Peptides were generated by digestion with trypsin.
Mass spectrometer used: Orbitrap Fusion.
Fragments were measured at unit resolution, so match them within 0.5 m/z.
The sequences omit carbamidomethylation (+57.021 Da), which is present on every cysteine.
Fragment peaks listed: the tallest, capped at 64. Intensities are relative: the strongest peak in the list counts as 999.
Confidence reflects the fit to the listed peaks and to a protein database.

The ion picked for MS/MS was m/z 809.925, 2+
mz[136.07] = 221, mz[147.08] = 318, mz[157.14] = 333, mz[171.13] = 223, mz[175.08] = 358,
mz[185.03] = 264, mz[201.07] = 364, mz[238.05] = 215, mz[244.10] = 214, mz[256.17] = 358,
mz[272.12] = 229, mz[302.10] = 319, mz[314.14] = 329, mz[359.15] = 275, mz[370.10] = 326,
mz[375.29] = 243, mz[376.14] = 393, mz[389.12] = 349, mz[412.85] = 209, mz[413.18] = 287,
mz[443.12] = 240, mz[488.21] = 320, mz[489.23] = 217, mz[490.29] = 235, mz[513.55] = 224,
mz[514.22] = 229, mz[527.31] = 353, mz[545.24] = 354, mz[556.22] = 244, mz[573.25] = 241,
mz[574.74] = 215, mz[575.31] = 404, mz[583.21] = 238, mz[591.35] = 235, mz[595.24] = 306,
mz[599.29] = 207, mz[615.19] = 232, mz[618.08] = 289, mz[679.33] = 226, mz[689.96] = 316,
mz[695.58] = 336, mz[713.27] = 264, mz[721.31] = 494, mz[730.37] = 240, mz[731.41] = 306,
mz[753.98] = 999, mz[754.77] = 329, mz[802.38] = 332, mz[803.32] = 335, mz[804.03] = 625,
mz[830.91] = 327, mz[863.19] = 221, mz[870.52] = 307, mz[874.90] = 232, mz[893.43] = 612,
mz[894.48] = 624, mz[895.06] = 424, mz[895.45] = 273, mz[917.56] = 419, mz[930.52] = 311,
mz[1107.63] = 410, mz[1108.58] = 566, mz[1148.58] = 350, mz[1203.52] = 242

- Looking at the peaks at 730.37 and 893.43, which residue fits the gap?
  A difference of 163.06 is observed; it matches tyrosine (Y), residue mass 163.06.

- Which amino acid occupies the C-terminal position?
  R (arginine).

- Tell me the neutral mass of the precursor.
  Neutral mass: 1617.835 Da; formula: (m/z − 1.00728) × 2.

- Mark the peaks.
  y1 175.08
y4 488.21
y5 545.24
y7 730.37
y8 893.43
y10 1107.63
b4 413.18
y1-H2O 157.14
y7-NH3 713.27
b6-H2O 595.24
a2 185.03
a3 256.17
immonium Y 136.07

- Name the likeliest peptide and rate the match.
  [Gln->pyro-Glu]-QTAEVTIYANGTVIR
ID confidence: 99%